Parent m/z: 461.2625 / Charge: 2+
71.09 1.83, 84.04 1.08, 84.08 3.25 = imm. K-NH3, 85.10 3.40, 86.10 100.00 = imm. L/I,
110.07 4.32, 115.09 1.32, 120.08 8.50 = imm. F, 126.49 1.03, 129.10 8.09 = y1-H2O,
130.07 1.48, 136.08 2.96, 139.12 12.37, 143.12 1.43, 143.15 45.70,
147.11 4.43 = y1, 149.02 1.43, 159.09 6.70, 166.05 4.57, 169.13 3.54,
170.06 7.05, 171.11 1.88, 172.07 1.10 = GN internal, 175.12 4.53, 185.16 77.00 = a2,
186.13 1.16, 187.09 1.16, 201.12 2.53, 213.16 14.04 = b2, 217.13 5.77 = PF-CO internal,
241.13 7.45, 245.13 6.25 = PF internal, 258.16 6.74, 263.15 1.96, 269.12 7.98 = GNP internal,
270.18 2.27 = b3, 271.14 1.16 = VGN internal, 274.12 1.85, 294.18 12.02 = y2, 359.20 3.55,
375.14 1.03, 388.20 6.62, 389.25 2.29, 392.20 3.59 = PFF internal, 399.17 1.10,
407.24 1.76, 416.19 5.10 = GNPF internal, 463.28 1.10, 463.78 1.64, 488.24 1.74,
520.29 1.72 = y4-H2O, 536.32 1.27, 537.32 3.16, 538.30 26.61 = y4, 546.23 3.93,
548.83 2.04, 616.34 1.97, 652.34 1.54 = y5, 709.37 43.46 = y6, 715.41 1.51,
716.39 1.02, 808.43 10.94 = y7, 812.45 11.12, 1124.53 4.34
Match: LVGNPFFK (99%)
Monoisotopic mass: 920.5120 Da
Mass error: -1.7 ppm
Intensity explained: 66%
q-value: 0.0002
Protein match: DNA mismatch repair proteins mutS family domain-containing protein (SMACR_03669, A0A8S9A3B7)
Protein's organism: Sordaria macrospora
Measured neutral mass: 920.510 Da

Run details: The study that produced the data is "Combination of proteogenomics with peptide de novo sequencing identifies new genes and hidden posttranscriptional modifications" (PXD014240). Source species: Sordaria macrospora. Sample conditions: strain: R19027 (wild type); genotype: wild type; genome: PRJNA391581; material: mycelium; time: 7 days; medium: BMM liquid medium; method: trypsin digestion, pH 8. The digestion used trypsin.